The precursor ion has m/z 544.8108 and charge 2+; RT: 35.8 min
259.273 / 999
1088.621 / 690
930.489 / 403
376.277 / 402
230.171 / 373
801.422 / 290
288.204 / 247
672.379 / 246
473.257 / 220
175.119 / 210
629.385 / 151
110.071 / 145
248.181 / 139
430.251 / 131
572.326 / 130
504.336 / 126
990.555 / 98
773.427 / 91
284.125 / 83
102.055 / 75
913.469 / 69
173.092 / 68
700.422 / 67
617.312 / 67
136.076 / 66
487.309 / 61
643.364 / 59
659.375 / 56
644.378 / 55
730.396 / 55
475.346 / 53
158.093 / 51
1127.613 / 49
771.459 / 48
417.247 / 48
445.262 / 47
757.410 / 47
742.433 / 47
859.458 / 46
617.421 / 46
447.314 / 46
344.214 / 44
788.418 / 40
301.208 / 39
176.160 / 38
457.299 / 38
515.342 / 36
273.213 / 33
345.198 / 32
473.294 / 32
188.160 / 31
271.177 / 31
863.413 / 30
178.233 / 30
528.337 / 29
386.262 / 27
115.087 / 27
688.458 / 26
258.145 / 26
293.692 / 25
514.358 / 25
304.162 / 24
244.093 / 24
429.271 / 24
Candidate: [+229.1629]-AEIEEIR, fairly high
PTMs: a TMT 6/10/11-plex tag on the N-terminus | Molecular formula: C44[13C]4H82N11[15N]O16 | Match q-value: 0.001
Identified fragments:
259.273 / 999 "?"
1088.621 / 690 "parent"
930.489 / 403 "?"
376.277 / 402 "?"
230.171 / 373 "intact tag"
801.422 / 290 "b5"
288.204 / 247 "y2"
672.379 / 246 "b4"
473.257 / 220 "?"
175.119 / 210 "y1"
629.385 / 151 "?"
110.071 / 145 "?"
248.181 / 139 "?"
430.251 / 131 "b2"
572.326 / 130 "?"
504.336 / 126 "?"
990.555 / 98 "?"
773.427 / 91 "a5"
284.125 / 83 "?"
102.055 / 75 "imm. E"
913.469 / 69 "?"
173.092 / 68 "?"
700.422 / 67 "?"
617.312 / 67 "?"
136.076 / 66 "?"
487.309 / 61 "?"
643.364 / 59 "?"
659.375 / 56 "y5"
644.378 / 55 "?"
730.396 / 55 "?"
475.346 / 53 "?"
158.093 / 51 "y1-17"
1127.613 / 49 "?"
771.459 / 48 "?"
417.247 / 48 "y3"
445.262 / 47 "?"
757.410 / 47 "?"
742.433 / 47 "?"
859.458 / 46 "?"
617.421 / 46 "?"
447.314 / 46 "?"
344.214 / 44 "?"
788.418 / 40 "y6"
301.208 / 39 "b1"
176.160 / 38 "?"
457.299 / 38 "?"
515.342 / 36 "a3"
273.213 / 33 "a1"
345.198 / 32 "?"
473.294 / 32 "?"
188.160 / 31 "?"
271.177 / 31 "y2-17"
863.413 / 30 "?"
178.233 / 30 "?"
528.337 / 29 "?"
386.262 / 27 "?"
115.087 / 27 "?"
688.458 / 26 "?"
258.145 / 26 "?"
293.692 / 25 "?"
514.358 / 25 "?"
304.162 / 24 "?"
244.093 / 24 "?"
429.271 / 24 "?"

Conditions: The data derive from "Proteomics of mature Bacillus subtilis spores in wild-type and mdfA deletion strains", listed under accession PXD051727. The specimen is from Bacillus subtilis PY79. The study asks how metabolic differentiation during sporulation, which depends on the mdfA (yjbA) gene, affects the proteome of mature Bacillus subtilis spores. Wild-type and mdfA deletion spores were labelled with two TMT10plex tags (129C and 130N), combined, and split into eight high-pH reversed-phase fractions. Experimental condition: strain: PY79; material: mature spores; extract: high pH reversed-phase peptide fraction; fraction: 1. Proteolytic enzyme: trypsin. Recorded on Orbitrap Fusion.